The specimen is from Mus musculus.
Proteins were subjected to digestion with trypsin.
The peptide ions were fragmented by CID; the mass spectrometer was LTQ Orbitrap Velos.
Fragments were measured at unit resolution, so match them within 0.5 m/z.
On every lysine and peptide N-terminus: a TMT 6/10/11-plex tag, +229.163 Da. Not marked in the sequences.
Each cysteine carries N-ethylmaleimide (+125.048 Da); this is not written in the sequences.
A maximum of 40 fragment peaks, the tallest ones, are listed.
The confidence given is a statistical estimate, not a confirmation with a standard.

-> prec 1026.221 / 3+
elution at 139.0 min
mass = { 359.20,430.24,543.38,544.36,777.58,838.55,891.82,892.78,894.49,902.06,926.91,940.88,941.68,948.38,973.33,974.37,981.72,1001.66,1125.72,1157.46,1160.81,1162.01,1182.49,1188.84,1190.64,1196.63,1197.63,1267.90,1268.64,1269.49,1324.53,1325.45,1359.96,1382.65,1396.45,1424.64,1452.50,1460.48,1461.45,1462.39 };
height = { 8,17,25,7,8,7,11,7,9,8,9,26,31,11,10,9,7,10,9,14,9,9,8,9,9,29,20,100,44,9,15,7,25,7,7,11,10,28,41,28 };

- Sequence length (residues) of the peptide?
  22 residues.

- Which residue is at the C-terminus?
  The residue is arginine (R).

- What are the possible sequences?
  EALPGGCSLICKPSALAQCLLR (0.99)

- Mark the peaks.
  {"1267.90": "y19++", "941.68": "y7", "1196.63": "y10", "940.88": "b12++", "1359.96": "y21++", "543.38": "b3", "1197.63": "y10 M+1", "430.24": "b2", "1324.53": "y20++", "891.82": "y12++", "948.38": "y13++", "1190.64": "y17++", "1162.01": "y16++", "1160.81": "b17++", "359.20": "b1", "777.58": "y11++", "1182.49": "b9", "544.36": "b3 M+1"}

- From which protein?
  Protein ABHD15 (Abhd15, Q5F2F2), residues 55 to 76.

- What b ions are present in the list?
  b1, b2, b3, b9, b12 and b17.

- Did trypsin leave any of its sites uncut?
  There are none.

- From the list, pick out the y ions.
  y7, y10, y11, y12, y13, y16, y17, y19, y20 and y21.